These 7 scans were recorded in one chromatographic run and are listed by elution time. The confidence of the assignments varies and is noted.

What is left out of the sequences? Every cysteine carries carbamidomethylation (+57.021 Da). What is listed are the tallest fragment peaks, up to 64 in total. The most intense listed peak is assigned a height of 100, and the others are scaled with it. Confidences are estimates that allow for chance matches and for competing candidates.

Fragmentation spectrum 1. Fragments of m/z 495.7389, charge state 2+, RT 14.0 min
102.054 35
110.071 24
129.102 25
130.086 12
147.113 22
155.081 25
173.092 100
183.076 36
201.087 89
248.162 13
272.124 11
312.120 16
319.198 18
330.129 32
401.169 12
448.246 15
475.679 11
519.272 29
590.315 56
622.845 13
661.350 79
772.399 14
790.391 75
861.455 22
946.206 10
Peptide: (ac)-SAEAAAEATK 99%
Matched peaks: a1 = 102.054, y1-H2O = 129.102, y1-NH3 = 130.086, y1 = 147.113, a2 = 173.092, b2-H2O = 183.076, b2 = 201.087, y2 = 248.162, internal AEA = 272.124, b3-H2O = 312.120, y3 = 319.198, b3 = 330.129, b4 = 401.169, y4 = 448.246, y5 = 519.272, y6 = 590.315, y7 = 661.350, y8 = 790.391

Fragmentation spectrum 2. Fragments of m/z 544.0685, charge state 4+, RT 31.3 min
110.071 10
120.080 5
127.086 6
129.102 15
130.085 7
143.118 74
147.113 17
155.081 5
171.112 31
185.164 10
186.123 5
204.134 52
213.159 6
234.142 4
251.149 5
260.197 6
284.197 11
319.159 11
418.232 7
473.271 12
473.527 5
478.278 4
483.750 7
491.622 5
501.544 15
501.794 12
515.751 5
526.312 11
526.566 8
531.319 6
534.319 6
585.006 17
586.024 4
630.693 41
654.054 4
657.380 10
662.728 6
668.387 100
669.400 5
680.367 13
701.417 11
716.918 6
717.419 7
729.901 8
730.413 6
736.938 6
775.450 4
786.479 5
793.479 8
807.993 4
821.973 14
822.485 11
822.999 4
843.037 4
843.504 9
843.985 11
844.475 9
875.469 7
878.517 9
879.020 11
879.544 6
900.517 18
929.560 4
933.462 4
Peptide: AVLHVALRNRSNTPILVDGK 99%
Matched peaks: H immonium = 110.071, y1-H2O = 129.102, y1-NH3 = 130.085, a2 = 143.118, y1 = 147.113, b2 = 171.112, internal VL-CO = 185.164, y2-H2O = 186.123, y2 = 204.134, internal VL = 213.159, internal LH = 251.149, b3 = 284.197, y3 = 319.159, y4 = 418.232, y17 4+ = 473.271, b13 3+ = 478.278, y18 4+ = 501.544, y18 4+ 13C = 501.794, y19 4+ = 526.312, y19 4+ 13C = 526.566, y5 = 531.319, y16 3+ = 585.006, b16 3+ = 586.024, y17 3+ = 630.693, b18 3+ = 657.380, y18 3+ = 668.387, y19 3+ = 701.417, b13 2+ = 716.918, b13 2+ 13C = 717.419, b15 2+ = 821.973, b16 2+ = 878.517, b16 2+ 13C = 879.020

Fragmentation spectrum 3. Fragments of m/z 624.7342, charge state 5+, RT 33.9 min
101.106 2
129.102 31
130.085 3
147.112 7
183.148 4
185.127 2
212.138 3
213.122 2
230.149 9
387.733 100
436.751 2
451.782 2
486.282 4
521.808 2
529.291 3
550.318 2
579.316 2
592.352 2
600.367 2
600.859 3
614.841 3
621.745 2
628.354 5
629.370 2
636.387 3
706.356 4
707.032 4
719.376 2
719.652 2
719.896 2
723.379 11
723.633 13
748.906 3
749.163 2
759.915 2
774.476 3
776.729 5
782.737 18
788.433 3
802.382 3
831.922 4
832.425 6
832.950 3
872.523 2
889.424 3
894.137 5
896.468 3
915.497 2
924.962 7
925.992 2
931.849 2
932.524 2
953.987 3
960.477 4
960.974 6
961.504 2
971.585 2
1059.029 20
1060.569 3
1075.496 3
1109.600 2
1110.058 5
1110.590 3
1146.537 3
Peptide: KTPIAVRFSTVAGESGSADTVRDPRGFAVK 90%
Matched peaks: a1 = 101.106, y1-H2O = 129.102, y1-NH3 = 130.085, y1 = 147.112, internal IA = 185.127, b2-H2O = 212.138, b2-NH3 = 213.122, b2 = 230.149, y7 2+ = 387.733, internal PRGFA = 529.291, b11-NH3 2+ = 592.352, b11 2+ = 600.859, y11-NH3 2+ = 614.841, internal PRGFAV = 628.354, b12 2+ = 636.387, y14 2+ = 759.915, y7 = 774.476, b23 3+ = 782.737, y16 2+ = 831.922, y16 2+ 13C = 832.425, y26 3+ = 894.137, y17 2+ = 896.468, y18 2+ = 924.962, y19 2+ = 960.477, y19 2+ 13C = 960.974

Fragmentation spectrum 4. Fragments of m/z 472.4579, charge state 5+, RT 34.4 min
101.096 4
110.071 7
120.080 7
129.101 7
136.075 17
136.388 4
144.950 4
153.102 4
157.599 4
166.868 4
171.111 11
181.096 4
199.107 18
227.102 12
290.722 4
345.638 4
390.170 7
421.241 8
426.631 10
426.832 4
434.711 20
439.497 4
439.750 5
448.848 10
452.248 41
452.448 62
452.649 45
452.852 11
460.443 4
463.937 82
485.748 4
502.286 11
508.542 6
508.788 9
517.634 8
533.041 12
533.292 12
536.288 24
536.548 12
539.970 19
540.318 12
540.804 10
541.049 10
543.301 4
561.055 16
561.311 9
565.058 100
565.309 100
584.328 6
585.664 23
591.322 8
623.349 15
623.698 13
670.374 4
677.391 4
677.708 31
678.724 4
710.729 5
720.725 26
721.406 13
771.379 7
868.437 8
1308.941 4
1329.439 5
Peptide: TPEYLHIDQRLVFREGRTK 90%
Matched peaks: H immonium = 110.071, F immonium = 120.080, y1-H2O = 129.101, Y immonium = 136.075, a2 = 171.111, b2-H2O = 181.096, b2 = 199.107, y18 5+ = 452.248, y18 5+ 13C = 452.448, y18 5+ 13C2 = 452.649, y18 5+ 13C3 = 452.852, y11 3+ = 463.937, y12 3+ = 502.286, y13 3+ = 539.970, y14 3+ = 585.664, y15 3+ = 623.349, y16 3+ = 677.708, y17 3+ = 720.725

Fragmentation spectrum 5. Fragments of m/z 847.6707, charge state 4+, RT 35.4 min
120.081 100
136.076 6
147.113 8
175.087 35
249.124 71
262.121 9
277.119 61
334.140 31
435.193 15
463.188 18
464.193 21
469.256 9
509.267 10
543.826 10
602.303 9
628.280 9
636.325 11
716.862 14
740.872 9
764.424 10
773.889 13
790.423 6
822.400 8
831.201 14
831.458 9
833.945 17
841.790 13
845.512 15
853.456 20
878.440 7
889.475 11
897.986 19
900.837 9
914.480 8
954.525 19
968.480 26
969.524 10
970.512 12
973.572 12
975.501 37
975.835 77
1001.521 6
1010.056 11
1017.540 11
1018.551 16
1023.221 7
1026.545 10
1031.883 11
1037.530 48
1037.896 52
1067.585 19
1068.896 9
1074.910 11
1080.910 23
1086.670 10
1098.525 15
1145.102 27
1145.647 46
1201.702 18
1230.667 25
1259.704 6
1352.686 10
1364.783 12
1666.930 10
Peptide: FEGEPATHTQPGVQLQSNTYDLQESNVRLK at M+1 60%
Matched peaks: F immonium = 120.081, Y immonium = 136.076, y1 = 147.113, a2 = 249.124, b2 = 277.119, b3 = 334.140, b8 2+ = 435.193, b4 = 463.188, y9 2+ = 543.826, y26 3+ = 975.501, y26 3+ 13C = 975.835, y28 3+ = 1037.530, y20 2+ = 1145.102

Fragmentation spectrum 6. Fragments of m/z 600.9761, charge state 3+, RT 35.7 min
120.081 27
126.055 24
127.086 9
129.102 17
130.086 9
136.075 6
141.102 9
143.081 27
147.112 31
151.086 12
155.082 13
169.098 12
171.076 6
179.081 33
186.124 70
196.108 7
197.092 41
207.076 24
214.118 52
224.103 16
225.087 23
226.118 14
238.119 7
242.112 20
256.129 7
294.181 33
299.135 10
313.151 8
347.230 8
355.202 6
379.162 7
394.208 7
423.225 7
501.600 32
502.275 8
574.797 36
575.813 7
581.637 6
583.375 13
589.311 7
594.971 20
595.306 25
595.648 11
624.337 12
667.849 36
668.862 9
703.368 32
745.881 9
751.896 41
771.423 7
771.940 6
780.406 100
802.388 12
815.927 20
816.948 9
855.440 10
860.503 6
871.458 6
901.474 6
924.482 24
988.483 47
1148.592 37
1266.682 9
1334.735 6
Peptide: (ac)-QAGPASVPLRTEEEFK 99%
Matched peaks: F immonium = 120.081, internal GP-CO = 127.086, y1-H2O = 129.102, y1-NH3 = 130.086, internal PA-CO = 141.102, a1 = 143.081, y1 = 147.112, internal GP = 155.082, internal PA = 169.098, b1 = 171.076, a2 = 214.118, b2-H2O = 224.103, b2-NH3 = 225.087, internal AGP = 226.118, internal PAS-H2O = 238.119, b2 = 242.112, internal PAS = 256.129, y2 = 294.181, b3 = 299.135, internal GPAS = 313.151, b4-NH3 = 379.162, y3 = 423.225, y13 3+ = 501.600, y9 2+ = 574.797, parent-H2O 3+ = 594.971, parent-H2O 3+ 13C = 595.306, y10 2+ = 624.337, y11 2+ = 667.849, y12 2+ = 703.368, y13 2+ = 751.896, y14 2+ = 780.406, y15 2+ = 815.927, y9 = 1148.592

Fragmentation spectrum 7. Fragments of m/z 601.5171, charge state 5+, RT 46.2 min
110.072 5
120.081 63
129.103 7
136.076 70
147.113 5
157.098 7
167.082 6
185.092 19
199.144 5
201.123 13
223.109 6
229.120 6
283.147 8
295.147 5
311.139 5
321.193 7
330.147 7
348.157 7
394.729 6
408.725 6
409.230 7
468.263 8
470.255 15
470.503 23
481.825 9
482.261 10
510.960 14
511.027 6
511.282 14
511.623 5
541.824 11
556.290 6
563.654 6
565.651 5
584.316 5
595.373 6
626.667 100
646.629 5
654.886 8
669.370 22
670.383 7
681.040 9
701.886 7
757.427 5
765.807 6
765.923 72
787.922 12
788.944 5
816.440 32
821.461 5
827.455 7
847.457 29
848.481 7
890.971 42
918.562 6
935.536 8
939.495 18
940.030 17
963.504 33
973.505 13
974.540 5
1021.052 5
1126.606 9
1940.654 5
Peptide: SPRQSLFFYPSYPDEVRGVFAVRTGK 90%
Matched peaks: F immonium = 120.081, y1-H2O = 129.103, Y immonium = 136.076, y1 = 147.113, a2 = 157.098, b2-H2O = 167.082, b2 = 185.092, internal SL = 201.123, internal EV = 229.120, internal FY-CO = 283.147, internal FF = 295.147, internal FY = 311.139, internal YPS-H2O = 330.147, internal YPS = 348.157, b7 2+ = 408.725, b8 2+ = 482.261, y14 3+ = 510.960, b5 = 556.290, y11 2+ = 595.373, y17 3+ = 626.667, b6 = 669.370, y14 2+ = 765.923, b7 = 816.440, y15 2+ = 847.457, y16 2+ = 890.971, y17 2+ = 939.495, b8 = 963.504

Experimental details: Taxon: Homo sapiens. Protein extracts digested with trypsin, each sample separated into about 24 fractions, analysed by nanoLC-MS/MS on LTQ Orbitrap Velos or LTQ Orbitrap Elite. Peptides were generated by digestion with trypsin. Acquired with HCD fragmentation.